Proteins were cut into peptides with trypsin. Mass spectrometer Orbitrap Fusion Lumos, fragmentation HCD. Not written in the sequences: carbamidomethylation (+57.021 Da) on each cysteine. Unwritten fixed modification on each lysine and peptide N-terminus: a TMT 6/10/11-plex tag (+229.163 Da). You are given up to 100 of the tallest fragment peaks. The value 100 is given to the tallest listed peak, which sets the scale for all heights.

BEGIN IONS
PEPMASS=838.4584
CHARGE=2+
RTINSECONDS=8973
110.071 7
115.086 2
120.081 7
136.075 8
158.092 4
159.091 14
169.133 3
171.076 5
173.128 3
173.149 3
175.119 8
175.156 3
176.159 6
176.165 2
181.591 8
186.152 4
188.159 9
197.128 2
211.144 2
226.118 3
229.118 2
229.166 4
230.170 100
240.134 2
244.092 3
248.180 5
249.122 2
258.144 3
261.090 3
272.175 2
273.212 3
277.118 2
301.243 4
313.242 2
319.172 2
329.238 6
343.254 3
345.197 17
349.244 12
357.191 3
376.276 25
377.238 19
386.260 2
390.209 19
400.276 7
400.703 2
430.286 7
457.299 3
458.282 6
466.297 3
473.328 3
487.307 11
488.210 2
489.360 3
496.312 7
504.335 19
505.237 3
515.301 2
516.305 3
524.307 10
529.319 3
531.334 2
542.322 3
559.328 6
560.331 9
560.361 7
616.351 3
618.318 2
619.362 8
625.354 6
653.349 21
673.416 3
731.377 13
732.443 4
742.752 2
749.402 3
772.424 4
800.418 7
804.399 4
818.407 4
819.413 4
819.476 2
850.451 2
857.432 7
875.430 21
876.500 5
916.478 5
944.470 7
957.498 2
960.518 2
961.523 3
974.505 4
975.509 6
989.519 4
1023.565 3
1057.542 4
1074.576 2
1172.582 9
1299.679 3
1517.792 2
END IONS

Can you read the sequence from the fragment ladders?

Precursor neutral mass is 1674.902 Da (m/z 838.4584, charge state 2+).

y series from the C-terminal end, starting value H2O + H+ (19.018):
y1 376.276: +357.258 = K(+229.16)
y2 504.335: +128.059 = Q
y3 619.362: +115.027 = D
y4 732.443: +113.081 = L/I
y5 819.476: +87.033 = S
y6 876.500: +57.024 = G
y7 1023.565: +147.065 = F
y9 1299.679: +276.114 = a mass that would fit E + F
Subtracting the last y ion from MH+: 376.23 = F with the terminal +229.16

b series (read from the N-terminus; start 1.007, a proton):
b1 377.238: +376.231 = F with the terminal +229.16
b2 524.307: +147.069 = F
b3 653.349: +129.042 = E
b4 800.418: +147.069 = F
b5 857.432: +57.014 = G
b6 944.470: +87.038 = S
b8 1172.582: +228.112 = a mass that would fit D + L/I, or E + V, or M + P
MH+ - H2O - last b ion: 485.32 = a mass that would fit K(+229.16) + Q

The matched peptide reads FFEFGSLDQK and has a calculated mass of 1674.902 Da. Caveat: nothing in these steps tells L from I.

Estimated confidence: almost certain, 99%
Peak labels:
120.081 → F immonium
230.170 → intact tag
240.134 → internal GSL-H2O
258.144 → internal GSL
349.244 → a1
376.276 → y1
377.238 → b1
487.307 → y2-NH3
496.312 → a2
504.335 → y2
524.307 → b2
619.362 → y3
625.354 → a3
653.349 → b3
732.443 → y4
772.424 → a4
800.418 → b4
819.476 → y5
857.432 → b5
876.500 → y6
916.478 → a6
944.470 → b6
1023.565 → y7
1172.582 → b8
1299.679 → y9